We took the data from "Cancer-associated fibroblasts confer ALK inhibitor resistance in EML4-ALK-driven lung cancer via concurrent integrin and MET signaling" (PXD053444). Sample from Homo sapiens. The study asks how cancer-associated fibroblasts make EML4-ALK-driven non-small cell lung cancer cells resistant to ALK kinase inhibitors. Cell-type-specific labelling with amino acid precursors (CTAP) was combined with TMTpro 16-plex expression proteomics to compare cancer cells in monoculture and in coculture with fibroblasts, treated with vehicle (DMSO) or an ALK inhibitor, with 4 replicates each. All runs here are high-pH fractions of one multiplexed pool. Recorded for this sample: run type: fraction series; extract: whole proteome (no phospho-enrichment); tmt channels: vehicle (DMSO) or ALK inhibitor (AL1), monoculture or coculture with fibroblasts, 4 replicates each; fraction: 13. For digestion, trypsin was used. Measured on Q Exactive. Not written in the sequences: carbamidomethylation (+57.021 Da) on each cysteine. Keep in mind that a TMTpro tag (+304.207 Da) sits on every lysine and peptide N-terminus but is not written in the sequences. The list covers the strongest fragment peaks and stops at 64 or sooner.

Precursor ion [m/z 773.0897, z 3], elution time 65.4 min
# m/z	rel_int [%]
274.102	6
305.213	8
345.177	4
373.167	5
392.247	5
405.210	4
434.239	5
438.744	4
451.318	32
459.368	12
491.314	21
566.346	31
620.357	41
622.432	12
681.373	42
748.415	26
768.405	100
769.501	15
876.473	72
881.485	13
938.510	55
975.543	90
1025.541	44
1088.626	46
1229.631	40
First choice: SVEQQVIGFSGLSDDK
Estimated probability: 99%
PTMs: only the fixed ones
Chemical formula: C89[13C]14H167N21[15N]4O34
Calculated monoisotopic mass: 2316.2458 Da
Mass error: +0.6 ppm
Matched intensity: 92%
Bond coverage: 14 of 15
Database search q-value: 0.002
Stretches of unproven order: G8-F9
Ions assigned: 305.213 is intact tag, 345.177 is internal SGLS, 392.247 is b1, 405.210 is internal IGFS, 451.318 is y1, 491.314 is b2, 566.346 is y2, 620.357 is b3, 681.373 is y3, 748.415 is b4, 768.405 is y4, 876.473 is b5, 881.485 is y5, 938.510 is y6, 975.543 is b6, 1025.541 is y7, 1088.626 is b7, 1229.631 is y9